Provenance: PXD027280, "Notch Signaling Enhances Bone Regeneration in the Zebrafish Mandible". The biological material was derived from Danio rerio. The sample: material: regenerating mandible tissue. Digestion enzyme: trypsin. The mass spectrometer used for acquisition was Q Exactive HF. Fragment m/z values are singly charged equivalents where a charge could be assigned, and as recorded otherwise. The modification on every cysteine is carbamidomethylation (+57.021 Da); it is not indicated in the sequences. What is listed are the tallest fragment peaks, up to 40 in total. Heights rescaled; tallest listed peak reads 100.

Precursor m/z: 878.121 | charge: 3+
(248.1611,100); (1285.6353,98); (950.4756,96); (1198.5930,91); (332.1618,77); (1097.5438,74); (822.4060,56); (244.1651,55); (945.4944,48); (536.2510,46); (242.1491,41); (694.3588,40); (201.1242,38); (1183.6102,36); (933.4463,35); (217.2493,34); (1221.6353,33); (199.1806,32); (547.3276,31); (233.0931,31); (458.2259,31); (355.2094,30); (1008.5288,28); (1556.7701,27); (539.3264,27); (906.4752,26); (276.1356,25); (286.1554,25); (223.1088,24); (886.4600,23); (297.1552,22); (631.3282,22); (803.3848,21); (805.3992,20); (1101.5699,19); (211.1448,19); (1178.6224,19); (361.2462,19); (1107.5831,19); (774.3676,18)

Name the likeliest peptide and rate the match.
YSVWIGGSILASLSTFQQM[Oxidation]WITK, 99%

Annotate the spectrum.
| m/z | ion |
|---|---|
| 248.16 | y2 |
| 1285.64 | y10 |
| 950.48 | y7 |
| 1198.59 | y9 |
| 332.16 | b3-18 |
| 1097.54 | y8 |
| 822.41 | y6 |
| 945.49 | b9-18 |
| 536.25 | b4 |
| 694.36 | y5 |
| 201.12 | int(SI) |
| 933.45 | y7-17 |
| 547.33 | y4 |
| 233.09 | b2-18 |
| 1556.77 | y13 |
| 276.14 | int(FQ) |
| 286.16 | int(VW) |
| 223.11 | a2 |
| 631.33 | b5-18 |
| 805.40 | y6-17 |
| 361.25 | y3 |

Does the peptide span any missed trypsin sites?
Count: 0.